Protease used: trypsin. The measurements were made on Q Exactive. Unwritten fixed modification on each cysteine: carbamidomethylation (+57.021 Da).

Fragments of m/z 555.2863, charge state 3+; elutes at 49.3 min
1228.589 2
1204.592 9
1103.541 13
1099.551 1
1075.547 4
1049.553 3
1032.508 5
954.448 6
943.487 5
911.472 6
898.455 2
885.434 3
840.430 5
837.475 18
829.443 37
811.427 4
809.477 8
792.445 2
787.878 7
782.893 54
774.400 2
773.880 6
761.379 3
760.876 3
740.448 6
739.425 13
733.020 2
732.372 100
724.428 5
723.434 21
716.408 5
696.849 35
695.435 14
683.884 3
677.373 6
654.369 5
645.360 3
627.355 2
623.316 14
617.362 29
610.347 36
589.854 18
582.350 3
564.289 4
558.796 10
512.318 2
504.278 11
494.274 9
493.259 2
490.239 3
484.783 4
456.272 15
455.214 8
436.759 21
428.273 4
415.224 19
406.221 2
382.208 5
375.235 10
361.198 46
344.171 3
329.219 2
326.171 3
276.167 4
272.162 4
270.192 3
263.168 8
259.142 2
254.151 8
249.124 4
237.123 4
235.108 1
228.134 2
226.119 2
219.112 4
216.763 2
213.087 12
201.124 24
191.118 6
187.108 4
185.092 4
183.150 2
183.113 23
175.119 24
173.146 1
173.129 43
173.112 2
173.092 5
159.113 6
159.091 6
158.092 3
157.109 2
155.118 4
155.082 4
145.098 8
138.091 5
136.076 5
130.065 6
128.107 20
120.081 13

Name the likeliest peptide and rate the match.
VTAFEEDRLIEWR, probability 0.99

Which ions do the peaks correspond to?
Imm-F 120.081
internal-TA-CO 145.098
internal-TA-H2O 155.082
y1-H2O+ 157.109
y1-NH3+ 158.092
Imm-W 159.091
internal-TA 173.092
a2+ 173.129
y1+ 175.119
b2-H2O+ 183.113
internal-AF-CO 191.118
b2+ 201.124
internal-AF 219.112
b3-H2O+ 254.151
b3+ 272.162
y2-NH3+ 344.171
y2+ 361.198
y6++ 436.759
y3+ 490.239
y7++ 494.274
internal-RLIE 512.318
y8++ 558.796
y9++ 623.316
y10++ 696.849
y5+ 716.408
y11++ 732.372
y12-H2O++ 773.880
y12++ 782.893
y8-NH3+ 1099.551
y9-NH3+ 1228.589
Probable co-eluting peptide: RLWPGLNPDLEVTR, 3+, precursor 555.97. Ions: b2+ 270.192, y2+ 276.167, y3+ 375.235, b3+ 456.272, y4+ 504.278, b5+ 610.347, y5+ 617.362, b6+ 723.434, y7+ 829.443, b7+ 837.475, y8+ 943.487, b9+ 1049.553